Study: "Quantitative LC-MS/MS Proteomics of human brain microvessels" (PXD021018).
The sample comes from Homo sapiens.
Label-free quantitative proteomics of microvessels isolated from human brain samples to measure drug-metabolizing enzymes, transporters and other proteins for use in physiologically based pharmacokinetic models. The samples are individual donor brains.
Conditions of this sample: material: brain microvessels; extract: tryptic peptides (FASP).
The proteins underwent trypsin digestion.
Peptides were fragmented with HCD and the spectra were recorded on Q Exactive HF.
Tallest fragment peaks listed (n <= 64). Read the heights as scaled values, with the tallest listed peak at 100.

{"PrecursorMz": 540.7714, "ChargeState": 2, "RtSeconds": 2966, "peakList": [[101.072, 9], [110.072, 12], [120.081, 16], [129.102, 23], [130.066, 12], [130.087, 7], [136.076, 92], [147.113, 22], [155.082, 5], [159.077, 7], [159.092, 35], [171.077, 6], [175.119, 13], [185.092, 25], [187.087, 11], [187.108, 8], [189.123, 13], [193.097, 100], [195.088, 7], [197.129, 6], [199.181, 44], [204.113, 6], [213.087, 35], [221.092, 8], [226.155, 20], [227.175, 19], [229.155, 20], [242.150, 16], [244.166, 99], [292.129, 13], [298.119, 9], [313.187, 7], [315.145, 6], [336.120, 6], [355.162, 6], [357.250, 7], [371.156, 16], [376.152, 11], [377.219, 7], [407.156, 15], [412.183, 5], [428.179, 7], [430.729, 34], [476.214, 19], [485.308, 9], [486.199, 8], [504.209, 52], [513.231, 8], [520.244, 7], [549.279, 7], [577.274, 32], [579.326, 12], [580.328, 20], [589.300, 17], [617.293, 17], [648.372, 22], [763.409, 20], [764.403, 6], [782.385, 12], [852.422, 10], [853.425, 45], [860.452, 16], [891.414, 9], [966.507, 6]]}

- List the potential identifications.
  - GYPDYGAIPK	99%

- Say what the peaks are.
  129.10 → y1-H2O+
130.09 → y1-NH3+
136.08 → imm. Y
147.11 → y1+
193.10 → a2+
221.09 → b2+
226.16 → y2-H2O+
242.15 → internal-GAI
244.17 → y2+
292.13 → internal-YGA
336.12 → internal-DYG
357.25 → y3+
376.15 → internal-YPD
407.16 → internal-DYGA
430.73 → y8++
485.31 → y5+
504.21 → internal-PDYGA
617.29 → internal-PDYGAI
648.37 → y6+
860.45 → y8+

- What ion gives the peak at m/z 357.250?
  The identity of the m/z 357.250 peak is y3+: the last 3 residues (IPK), charge 1+.

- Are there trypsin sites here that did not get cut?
  None.